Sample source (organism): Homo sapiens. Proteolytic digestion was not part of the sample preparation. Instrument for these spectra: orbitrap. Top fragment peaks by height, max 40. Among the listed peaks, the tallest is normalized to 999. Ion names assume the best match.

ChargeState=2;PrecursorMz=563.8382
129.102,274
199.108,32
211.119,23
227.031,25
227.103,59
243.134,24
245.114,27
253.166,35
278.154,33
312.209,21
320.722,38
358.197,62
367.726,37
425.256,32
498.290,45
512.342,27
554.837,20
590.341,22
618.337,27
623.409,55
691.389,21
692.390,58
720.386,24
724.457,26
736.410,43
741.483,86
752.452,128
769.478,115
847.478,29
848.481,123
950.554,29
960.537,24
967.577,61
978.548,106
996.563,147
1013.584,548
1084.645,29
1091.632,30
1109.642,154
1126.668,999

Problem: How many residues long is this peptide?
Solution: A total of 9 residues.

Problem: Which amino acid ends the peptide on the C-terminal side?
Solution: L/I, leucine or isoleucine.

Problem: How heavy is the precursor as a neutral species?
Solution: The value is 1125.662 Da, the product of (m/z − 1.00728) and 2.

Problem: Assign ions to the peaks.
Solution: 211.119 (b2-NH3) | 243.134 (y2-H2O) | 312.209 (b5-NH3 2+) | 320.722 (b5 2+) | 358.197 (y3) | 425.256 (b7-NH3 2+) | 498.290 (b8 2+) | 512.342 (b4) | 554.837 (precursor-H2O 2+) | 623.409 (b5-NH3) | 741.483 (a6) | 752.452 (b6-NH3) | 769.478 (b6) | 978.548 (b8-NH3) | 1126.668 (precursor)

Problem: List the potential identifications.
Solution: ARRKKEPEL [98%]

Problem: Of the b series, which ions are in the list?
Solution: b4, b5, b6 and b8.

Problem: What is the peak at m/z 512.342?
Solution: m/z 512.342 is b4: the first 4 residues (ARRK), charge 1+.

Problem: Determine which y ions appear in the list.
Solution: y3.